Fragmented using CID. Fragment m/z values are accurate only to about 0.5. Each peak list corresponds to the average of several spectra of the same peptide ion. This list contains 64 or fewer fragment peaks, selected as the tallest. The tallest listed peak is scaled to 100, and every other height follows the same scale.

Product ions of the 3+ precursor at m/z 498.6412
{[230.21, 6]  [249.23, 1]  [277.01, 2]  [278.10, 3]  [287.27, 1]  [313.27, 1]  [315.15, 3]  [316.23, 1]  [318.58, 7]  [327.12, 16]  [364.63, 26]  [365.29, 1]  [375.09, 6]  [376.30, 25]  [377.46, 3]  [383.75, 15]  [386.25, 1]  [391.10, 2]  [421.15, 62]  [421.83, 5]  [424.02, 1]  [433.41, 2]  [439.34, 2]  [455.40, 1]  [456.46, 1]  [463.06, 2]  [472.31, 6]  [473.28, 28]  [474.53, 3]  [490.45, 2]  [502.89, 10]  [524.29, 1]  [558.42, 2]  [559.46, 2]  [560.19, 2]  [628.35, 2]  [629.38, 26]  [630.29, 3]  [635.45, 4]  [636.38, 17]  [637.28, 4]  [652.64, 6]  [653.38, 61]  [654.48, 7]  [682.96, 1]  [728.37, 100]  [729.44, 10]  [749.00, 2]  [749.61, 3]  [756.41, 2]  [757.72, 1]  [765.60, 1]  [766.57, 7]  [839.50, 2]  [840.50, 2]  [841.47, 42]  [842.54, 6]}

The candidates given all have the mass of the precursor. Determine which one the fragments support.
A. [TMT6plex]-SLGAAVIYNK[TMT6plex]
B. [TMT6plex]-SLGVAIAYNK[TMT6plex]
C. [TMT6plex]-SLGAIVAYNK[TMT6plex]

Option A: [TMT6plex]-SLGAAVIYNK[TMT6plex].

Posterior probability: 99%
Peak assignments: b5²⁺ = 315.15, y3²⁺ = 327.12, b6²⁺ = 364.63, y1 = 376.30, y1 M+1 = 377.46, y4²⁺ = 383.75, b7²⁺ = 421.15, y5²⁺ = 433.41, y2-H2O = 472.31, y2-NH3 = 473.28, b8²⁺ = 502.89, b4 = 558.42, b5 = 629.38, b5 M+1 = 630.29, y3-H2O = 635.45, y3-NH3 = 636.38, y3-NH3 M+1 = 637.28, y3 = 653.38, y3 M+1 = 654.48, b6 = 728.37, b6 M+1 = 729.44, y4 = 766.57, b7 = 841.47, b7 M+1 = 842.54